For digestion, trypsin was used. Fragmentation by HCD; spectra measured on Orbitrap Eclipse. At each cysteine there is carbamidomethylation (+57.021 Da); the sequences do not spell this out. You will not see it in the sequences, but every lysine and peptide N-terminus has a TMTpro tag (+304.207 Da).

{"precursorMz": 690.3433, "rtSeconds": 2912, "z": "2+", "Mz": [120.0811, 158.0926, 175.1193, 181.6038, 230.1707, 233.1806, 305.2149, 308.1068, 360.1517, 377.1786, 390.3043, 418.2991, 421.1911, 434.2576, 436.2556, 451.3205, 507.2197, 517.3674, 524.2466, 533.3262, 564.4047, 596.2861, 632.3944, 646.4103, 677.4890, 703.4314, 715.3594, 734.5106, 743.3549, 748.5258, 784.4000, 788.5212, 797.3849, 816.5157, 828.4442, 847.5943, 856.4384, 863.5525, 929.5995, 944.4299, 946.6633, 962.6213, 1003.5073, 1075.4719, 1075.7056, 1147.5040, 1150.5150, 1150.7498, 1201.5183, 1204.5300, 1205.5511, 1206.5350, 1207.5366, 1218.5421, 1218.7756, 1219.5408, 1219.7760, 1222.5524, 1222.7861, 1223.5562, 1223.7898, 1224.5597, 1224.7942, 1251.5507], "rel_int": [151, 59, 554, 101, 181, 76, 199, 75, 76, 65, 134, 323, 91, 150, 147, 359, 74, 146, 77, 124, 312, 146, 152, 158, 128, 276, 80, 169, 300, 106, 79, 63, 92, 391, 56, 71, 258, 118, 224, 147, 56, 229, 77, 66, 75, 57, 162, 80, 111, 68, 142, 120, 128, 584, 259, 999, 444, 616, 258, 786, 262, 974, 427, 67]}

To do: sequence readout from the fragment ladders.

The precursor m/z of 690.3433 at charge 2+ translates to a neutral mass of 1378.672 Da.

Here is the y series, read from the C-terminus and starting from water plus a proton (19.018):
y1 175.1193: +156.1015 = R
y3 377.1786: +202.0593 = maybe A + M, or D + S; order not shown
y4 524.2466: +147.0680 = F
y6 784.4000: +260.1534 = maybe F + L/I; order not shown
y7 944.4299: +160.0299 = C(+57.02)
Subtracting the last y ion from MH+: 435.25 = M with the terminal +304.21

Stepping through the b ions from the N-terminus, beginning from a proton (1.007):
b1 436.2556: +435.2483 = M with the terminal +304.21
b2 596.2861: +160.0305 = C(+57.02)
b3 743.3549: +147.0688 = F
b4 856.4384: +113.0835 = L/I
b5 1003.5073: +147.0689 = F
Between the last b ion and the whole peptide (MH+ - H2O): 358.16 = an open gap

Partial sequence: MCFLF<gap 202.0593>R. L is written for L/I.

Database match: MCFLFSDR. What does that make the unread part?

202.0593: SD, 202.059 by calculation
The peptide's calculated mass is 1378.670 Da.

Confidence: 99%
Assignments: {"y1": 175.1193, "y3": 377.1786, "y4": 524.2466, "y6": 784.4000, "y7": 944.4299, "b1": 436.2556, "b2": 596.2861, "b3": 743.3549, "b4": 856.4384, "b5": 1003.5073, "y1-NH3": 158.0926, "y3-NH3": 360.1517, "y4-NH3": 507.2197, "a3": 715.3594, "a4": 828.4442, "imm. F": 120.0811, "intact tag": 305.2149}